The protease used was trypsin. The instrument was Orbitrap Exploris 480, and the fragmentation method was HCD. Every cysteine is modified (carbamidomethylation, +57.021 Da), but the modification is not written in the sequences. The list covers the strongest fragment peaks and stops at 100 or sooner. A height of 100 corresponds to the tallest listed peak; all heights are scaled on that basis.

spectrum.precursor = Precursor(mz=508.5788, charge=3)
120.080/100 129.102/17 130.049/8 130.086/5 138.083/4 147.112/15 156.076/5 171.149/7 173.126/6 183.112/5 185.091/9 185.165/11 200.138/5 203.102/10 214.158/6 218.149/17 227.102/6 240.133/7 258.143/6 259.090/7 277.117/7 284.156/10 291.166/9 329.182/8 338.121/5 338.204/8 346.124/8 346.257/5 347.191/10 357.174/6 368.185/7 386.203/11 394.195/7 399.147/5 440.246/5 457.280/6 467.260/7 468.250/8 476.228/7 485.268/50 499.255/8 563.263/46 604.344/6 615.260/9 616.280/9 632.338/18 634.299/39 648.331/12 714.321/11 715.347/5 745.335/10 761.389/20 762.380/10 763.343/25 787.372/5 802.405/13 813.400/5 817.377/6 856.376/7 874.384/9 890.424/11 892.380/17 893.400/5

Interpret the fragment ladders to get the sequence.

From precursor m/z 508.5788 and charge 3+, the neutral mass comes to 1522.715 Da.

y series, C-terminal end first, starting from the mass of water plus a proton (19.018):
y1 147.112: +128.094 = K
y2 218.149: +71.037 = A
y3 347.191: +129.042 = E
y4 476.228: +129.037 = E
y5 563.263: +87.035 = S
y6 634.299: +71.036 = A
y7 763.343: +129.044 = E
y8 892.380: +129.037 = E
The whole peptide (MH+) lies 631.34 above the last y ion, matching a stretch of undetermined residues

The b-ion series, read from the N-terminus, with a start of 1.007 (one proton):
b2 258.143: +257.136 = a gap that could be A + W, or E + K, or R + T
b3 386.203: +128.060 = Q
b4 485.268: +99.065 = V
b5 632.338: +147.070 = F
b6 761.389: +129.051 = E
b7 890.424: +129.035 = E

Result: <257.136>QVFEEASEEAK, incomplete where a mass is shown.

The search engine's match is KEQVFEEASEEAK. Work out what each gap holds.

257.136: KE, 257.138 by calculation
Peptide mass: 1522.715 Da (calculated).

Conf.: almost certain, 99%
Labelled peaks:
- 147.112: y1+
- 218.149: y2+
- 347.191: y3+
- 476.228: y4+
- 563.263: y5+
- 634.299: y6+
- 763.343: y7+
- 892.380: y8+
- 258.143: b2+
- 386.203: b3+
- 485.268: b4+
- 632.338: b5+
- 761.389: b6+
- 890.424: b7+
- 129.102: y1-H2O+
- 130.086: y1-NH3+
- 200.138: y2-H2O+
- 329.182: y3-H2O+
- 745.335: y7-H2O+
- 874.384: y8-H2O+
- 240.133: b2-H2O+
- 185.091: b3-NH3++
- 467.260: b4-H2O+
- 468.250: b4-NH3+
- 604.344: a5+
- 259.090: int EE
- 277.117: int FE
- 346.124: int SEE
- 357.174: int EQV
- 120.080: Imm-F